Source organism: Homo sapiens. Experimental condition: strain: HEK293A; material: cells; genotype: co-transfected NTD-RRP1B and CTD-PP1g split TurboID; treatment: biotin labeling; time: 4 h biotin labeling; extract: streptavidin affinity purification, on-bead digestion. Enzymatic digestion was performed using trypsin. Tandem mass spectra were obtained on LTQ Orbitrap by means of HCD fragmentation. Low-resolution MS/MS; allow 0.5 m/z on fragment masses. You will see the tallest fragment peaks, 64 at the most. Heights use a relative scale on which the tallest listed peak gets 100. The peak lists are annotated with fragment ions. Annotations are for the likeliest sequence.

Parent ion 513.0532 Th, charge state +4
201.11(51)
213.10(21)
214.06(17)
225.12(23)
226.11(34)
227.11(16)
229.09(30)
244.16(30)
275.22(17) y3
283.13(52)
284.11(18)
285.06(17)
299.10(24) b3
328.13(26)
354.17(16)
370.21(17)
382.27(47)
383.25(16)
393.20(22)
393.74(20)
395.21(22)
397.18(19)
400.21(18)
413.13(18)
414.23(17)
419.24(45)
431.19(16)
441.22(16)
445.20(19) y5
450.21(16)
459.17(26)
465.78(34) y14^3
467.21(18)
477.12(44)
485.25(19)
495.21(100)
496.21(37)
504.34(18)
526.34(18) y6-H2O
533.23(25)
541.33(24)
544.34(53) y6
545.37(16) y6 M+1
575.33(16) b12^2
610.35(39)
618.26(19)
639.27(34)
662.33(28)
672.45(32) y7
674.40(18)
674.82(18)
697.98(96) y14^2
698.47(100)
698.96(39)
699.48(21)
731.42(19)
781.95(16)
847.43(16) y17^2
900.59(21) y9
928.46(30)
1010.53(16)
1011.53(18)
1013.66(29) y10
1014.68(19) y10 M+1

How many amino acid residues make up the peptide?
21 residues in total.

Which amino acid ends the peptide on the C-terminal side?
K, lysine.

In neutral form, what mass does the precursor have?
Take the m/z, subtract 1.00728, multiply what remains by 4, and you get 2048.184 Da.

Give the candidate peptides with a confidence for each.
GQIGAPMPGKVIDIKVVAGAK
Est. probability: 99%

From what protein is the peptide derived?
Pyruvate carboxylase, mitochondrial (PC, P11498), residues 1110 to 1130.